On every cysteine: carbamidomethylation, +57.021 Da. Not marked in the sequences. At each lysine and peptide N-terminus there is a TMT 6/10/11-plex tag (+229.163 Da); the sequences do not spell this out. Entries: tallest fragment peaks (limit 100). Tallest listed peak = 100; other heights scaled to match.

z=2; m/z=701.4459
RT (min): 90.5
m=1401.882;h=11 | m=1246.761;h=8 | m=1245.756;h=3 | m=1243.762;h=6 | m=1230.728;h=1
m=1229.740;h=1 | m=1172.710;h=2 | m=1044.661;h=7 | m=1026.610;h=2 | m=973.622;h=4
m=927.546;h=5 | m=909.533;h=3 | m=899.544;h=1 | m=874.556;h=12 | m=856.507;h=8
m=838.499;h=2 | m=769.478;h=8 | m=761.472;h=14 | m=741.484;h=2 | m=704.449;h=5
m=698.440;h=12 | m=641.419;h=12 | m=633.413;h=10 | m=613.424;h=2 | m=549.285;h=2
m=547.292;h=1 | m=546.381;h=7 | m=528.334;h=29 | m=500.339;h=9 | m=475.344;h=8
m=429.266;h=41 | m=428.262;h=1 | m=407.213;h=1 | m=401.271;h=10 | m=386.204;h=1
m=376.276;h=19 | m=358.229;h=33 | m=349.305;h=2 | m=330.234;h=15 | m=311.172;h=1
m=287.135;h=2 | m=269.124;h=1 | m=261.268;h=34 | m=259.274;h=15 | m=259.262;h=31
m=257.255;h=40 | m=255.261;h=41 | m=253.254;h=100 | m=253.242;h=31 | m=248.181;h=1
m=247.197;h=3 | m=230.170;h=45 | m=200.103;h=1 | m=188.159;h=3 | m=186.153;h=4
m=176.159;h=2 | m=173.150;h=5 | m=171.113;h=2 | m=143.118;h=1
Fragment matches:
376.276  y(1) +K
475.344  y(2) +V
546.381  y(3) +A
633.413  y(4) +S
704.449  y(5) +A
761.472  y(6) +G
874.556  y(7) +L
973.622  y(8) +V
1044.661  y(9) +A
358.229  b(1) +Q
429.266  b(2) +A
528.334  b(3) +V
641.419  b(4) +L
698.440  b(5) +G
769.478  b(6) +A
856.507  b(7) +S
927.546  b(8) +A
1026.610  b(9) +V
838.499  b(7)-H2O
909.533  b(8)-H2O
330.234  a(1)
401.271  a(2)
500.339  a(3)
613.424  a(4)
741.484  a(6)
1401.882  precursor
143.118  AV-CO internal
171.113  AV internal
287.135  GASA internal
230.170  tag ion
Leading candidate: QAVLGASAVK
Probability correct: 0.99
Also possible: -
PTMs: only the fixed ones | Molecular formula: C57[13C]8H114N14[15N]2O17 | Theoretical neutral mass: 1400.8757 Da | Explained intensity: 49% | Bond coverage: 9 of 9 | Protein: Nucleophosmin 1 (MGAL_10B087379, A0A8B6CK33) | Species: Mytilus galloprovincialis | Neutral mass: 1400.877 Da | Order not fixed by the main ion series: none

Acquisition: Sample from Mytilus galloprovincialis. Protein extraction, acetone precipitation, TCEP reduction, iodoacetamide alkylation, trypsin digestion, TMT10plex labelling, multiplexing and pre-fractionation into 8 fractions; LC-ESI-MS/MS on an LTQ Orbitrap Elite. Sample conditions: material: oocytes; multiplexed conditions: seawater control, DMSO 1.5 M, ethylene glycol 1.5 M, each cryoprotectant with flash freezing or monitored slow freezing; fraction: 6. The digest was prepared with trypsin. The experiment used LTQ Orbitrap Elite as its mass spectrometer.